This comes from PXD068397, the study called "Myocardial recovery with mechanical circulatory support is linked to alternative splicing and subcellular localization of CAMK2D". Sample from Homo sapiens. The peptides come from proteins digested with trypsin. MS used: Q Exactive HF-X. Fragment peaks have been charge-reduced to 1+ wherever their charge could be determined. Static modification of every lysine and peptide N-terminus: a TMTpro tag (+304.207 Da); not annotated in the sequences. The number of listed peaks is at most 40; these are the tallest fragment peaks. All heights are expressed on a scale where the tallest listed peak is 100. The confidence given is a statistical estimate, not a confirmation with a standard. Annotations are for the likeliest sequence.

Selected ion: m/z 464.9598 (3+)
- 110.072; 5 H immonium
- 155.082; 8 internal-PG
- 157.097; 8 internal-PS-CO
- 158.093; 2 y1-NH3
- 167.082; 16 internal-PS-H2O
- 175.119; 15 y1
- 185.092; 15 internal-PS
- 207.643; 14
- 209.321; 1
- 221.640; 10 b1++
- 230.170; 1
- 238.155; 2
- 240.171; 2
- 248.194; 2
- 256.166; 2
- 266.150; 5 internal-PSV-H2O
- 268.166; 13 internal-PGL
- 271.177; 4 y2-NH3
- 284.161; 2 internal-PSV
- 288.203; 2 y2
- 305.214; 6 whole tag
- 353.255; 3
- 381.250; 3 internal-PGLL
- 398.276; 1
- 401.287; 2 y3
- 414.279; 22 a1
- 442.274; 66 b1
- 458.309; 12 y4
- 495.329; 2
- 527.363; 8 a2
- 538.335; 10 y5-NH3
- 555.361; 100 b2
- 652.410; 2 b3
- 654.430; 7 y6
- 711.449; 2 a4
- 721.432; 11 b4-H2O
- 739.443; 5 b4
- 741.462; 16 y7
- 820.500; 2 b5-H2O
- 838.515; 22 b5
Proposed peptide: HLPSVPGLLR, probability 0.99
PTMs: only the fixed ones; Mass error: +0.2 ppm; Explained intensity: 93%; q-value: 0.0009; From protein: Amine oxidase [flavin-containing] B (MAOB, P27338); Residues the ladder does not order: none